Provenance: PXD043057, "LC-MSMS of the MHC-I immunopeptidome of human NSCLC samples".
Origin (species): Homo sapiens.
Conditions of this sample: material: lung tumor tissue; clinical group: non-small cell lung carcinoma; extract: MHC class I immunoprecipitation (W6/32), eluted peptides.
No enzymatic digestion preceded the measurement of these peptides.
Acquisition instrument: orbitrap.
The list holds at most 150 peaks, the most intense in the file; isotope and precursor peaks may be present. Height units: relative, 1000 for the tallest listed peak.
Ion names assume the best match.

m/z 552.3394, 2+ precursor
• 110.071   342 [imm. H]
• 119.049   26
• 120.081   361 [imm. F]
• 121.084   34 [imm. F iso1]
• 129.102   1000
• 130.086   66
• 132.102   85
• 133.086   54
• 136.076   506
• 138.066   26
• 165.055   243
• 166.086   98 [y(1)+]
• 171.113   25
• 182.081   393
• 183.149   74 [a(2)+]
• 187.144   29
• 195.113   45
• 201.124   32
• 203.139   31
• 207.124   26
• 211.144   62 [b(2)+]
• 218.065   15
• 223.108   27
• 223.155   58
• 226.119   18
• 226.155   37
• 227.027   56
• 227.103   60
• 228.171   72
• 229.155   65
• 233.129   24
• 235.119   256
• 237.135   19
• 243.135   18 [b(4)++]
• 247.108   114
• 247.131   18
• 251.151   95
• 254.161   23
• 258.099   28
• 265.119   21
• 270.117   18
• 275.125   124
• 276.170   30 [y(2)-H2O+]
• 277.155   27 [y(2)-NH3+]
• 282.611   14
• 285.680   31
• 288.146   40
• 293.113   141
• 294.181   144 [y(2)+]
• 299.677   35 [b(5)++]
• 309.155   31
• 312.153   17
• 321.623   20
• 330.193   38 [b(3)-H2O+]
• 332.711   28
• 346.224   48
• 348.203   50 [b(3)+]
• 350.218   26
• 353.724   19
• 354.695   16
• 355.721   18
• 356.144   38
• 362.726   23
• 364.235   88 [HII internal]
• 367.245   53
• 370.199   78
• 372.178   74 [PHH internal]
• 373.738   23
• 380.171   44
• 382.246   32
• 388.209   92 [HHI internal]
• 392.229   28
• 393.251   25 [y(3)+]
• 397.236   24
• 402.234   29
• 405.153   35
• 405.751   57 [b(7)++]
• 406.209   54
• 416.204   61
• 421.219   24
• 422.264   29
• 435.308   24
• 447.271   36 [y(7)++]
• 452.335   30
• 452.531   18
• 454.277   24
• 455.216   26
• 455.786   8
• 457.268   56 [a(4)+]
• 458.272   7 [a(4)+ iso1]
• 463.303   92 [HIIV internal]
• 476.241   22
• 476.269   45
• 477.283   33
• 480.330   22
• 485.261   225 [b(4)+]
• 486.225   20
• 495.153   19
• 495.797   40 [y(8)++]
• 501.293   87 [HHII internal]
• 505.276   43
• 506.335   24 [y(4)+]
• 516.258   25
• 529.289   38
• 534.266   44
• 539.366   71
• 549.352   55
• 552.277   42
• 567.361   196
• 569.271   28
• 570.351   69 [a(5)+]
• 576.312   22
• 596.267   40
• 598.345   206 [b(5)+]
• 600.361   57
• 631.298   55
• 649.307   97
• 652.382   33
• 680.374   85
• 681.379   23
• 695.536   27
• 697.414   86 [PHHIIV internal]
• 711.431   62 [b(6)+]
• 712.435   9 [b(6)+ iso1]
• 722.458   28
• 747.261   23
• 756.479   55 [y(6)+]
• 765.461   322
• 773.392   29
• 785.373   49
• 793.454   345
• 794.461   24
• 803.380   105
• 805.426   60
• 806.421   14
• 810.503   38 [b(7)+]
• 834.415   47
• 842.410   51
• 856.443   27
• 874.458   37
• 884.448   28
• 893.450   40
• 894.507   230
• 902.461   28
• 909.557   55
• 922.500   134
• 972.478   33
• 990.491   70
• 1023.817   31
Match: IPHHIIVKF
Conf.: 99%
Lower-ranked matches: none found
Elemental formula: C55H86N14O10
Matched intensity: 26%
Backbone bonds with an ion: 8 of 8
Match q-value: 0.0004
Protein's organism: Homo sapiens